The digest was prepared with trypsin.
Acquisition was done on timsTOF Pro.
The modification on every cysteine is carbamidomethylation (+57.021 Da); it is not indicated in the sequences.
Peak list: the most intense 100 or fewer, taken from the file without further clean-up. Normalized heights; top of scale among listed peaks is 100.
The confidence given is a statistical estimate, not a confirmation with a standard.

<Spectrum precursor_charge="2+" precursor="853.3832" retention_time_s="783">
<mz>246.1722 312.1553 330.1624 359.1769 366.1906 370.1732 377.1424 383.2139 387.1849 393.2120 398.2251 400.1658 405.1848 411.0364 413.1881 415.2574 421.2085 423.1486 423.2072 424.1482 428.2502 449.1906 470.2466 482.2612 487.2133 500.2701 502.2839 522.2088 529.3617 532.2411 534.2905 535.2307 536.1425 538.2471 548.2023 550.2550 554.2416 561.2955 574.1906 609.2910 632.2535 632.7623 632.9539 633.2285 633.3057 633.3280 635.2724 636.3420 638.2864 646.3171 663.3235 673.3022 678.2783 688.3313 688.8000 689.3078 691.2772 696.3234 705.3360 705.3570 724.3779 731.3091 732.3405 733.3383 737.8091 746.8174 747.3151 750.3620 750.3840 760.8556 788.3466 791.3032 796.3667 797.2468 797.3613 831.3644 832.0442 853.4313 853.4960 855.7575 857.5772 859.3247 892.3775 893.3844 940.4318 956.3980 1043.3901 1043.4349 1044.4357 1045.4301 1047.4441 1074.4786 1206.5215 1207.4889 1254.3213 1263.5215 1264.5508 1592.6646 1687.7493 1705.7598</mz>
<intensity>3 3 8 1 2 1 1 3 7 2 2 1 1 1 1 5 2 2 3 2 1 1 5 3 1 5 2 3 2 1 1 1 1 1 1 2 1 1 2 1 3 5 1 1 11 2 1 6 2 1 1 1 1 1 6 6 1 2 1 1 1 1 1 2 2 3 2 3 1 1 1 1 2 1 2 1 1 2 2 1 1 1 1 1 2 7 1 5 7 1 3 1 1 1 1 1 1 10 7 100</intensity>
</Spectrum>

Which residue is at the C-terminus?
Arginine, R.

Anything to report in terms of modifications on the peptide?
No.

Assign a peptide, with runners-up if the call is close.
ITDLGYSCYYSHAR (almost certain, 99%)

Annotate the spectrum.
- b_3-H2O, 312.1553
- b_3, 330.1624
- y_3-NH3, 366.1906
- y_3, 383.2139
- internal TDLG, 387.1849
- internal LGYS, 421.2085
- y_4, 470.2466
- b_5-H2O, 482.2612
- b_5, 500.2701
- y_8²⁺, 522.2088
- internal YSCY, 574.1906
- y_10²⁺, 632.2535
- y_5, 633.3057
- b_6, 663.3235
- y_11²⁺, 688.8000
- y_11²⁺ 13C, 689.3078
- b_7-H2O, 732.3405
- y_12-NH3²⁺, 737.8091
- b_7, 750.3620
- y_6, 796.3667
- b_8-H2O, 892.3775
- y_7, 956.3980
- y_8, 1043.4349
- y_10, 1263.5215
- y_13, 1592.6646
- p, 1705.7598

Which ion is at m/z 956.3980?
The ion y_7 gives the peak at m/z 956.3980; it corresponds to the last 7 residues (CYYSHAR), charge 1+.

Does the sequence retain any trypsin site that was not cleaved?
Zero missed sites.

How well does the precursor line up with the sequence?
Error -2.8 ppm vs. calculated m/z 853.3856.